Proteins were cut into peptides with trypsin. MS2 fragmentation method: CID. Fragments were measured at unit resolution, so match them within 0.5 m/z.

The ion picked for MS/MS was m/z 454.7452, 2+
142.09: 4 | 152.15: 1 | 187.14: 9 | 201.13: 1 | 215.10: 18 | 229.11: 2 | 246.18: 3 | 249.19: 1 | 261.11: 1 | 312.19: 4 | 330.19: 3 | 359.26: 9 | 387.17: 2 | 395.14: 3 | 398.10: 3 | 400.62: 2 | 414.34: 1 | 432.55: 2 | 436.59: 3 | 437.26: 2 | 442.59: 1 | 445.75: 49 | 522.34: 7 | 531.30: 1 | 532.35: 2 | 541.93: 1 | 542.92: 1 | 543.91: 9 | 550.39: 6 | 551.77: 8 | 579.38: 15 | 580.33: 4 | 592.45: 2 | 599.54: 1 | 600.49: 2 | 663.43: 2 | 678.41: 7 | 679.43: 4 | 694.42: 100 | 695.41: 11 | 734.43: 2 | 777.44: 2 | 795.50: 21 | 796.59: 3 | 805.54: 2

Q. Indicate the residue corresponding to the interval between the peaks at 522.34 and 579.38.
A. The separation is 57.04, consistent with glycine (G) at residue mass 57.02.

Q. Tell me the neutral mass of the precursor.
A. 907.476 Da, from (m/z − 1.00728) × 2.

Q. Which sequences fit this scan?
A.
1. ITDGYLAR (prob. 99%)

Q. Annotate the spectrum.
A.
y6	694.42
precursor-H2O++	445.75
y7	795.50
b2	215.10
y5	579.38
y6 M+1	695.41
a2	187.14
y3	359.26
y4	522.34
b5	550.39
y5 M+1	580.33
b3-H2O	312.19
b3	330.19
y2	246.18
y7 M+1	796.59
b4	387.17
y7-H2O	777.44
y2-NH3	229.11
b7	734.43

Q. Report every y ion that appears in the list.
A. y2, y3, y4, y5, y6 and y7.

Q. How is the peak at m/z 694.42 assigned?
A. That's y6 at m/z 694.42, in other words the last 6 residues (DGYLAR), charge 1+.

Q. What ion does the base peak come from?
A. The ion observed at m/z 694.42 is y6. It represents the last 6 residues (DGYLAR), charge 1+.

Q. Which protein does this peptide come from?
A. Dihydroxy-acid dehydratase (ilvD, A0A1M5PMW5, Butyrivibrio fibrisolvens), residues 530 to 537.